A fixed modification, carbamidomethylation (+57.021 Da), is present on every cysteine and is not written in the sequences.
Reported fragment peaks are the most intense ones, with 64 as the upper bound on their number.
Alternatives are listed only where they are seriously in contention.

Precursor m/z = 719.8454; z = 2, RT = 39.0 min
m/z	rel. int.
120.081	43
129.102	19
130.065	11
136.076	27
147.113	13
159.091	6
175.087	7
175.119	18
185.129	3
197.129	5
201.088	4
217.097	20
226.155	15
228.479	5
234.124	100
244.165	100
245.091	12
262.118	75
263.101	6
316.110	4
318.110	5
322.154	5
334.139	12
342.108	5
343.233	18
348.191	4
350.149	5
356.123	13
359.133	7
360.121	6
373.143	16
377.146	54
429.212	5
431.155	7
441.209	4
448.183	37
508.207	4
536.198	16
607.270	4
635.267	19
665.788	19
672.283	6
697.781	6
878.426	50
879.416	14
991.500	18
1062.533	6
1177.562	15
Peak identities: 147.113 -> y1 +K, 244.165 -> y2 +P, 343.233 -> y3 +V, 878.426 -> y8, 991.500 -> y9 +I, 1062.533 -> y10 +A, 1177.562 -> y11 +D, 262.118 -> b2 +NF, 377.146 -> b3 +D, 448.183 -> b4 +A, 129.102 -> y1-H2O, 226.155 -> y2-H2O, 245.091 -> b2-NH3, 359.133 -> b3-H2O, 360.121 -> b3-NH3, 431.155 -> b4-NH3, 234.124 -> a2, 185.129 -> internal-AI, 197.129 -> internal-VP, 201.088 -> internal-EA, 263.101 -> internal-FD, 334.139 -> internal-FDA, 120.081 -> F immonium, 136.076 -> Y immonium
Proposed peptide: NFDAIGDEAYVPK
Probability: 99%
Molecular formula: C65H95N15O22
Monoisotopic mass: 1437.6776 Da
Mass error: -0.9 ppm
Explained intensity: 75%
Bonds covered: 7 of 12
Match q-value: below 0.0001
Neutral mass: 1437.676 Da

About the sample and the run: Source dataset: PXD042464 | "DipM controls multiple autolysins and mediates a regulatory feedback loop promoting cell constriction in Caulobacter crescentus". Species: Caulobacter vibrioides. Sample conditions: strain: NA1000 derivative; material: cells; extract: anti-FLAG co-immunoprecipitation after formaldehyde crosslinking. Enzymatic digestion was performed using trypsin. Fragmentation: HCD; instrument: Q Exactive Plus.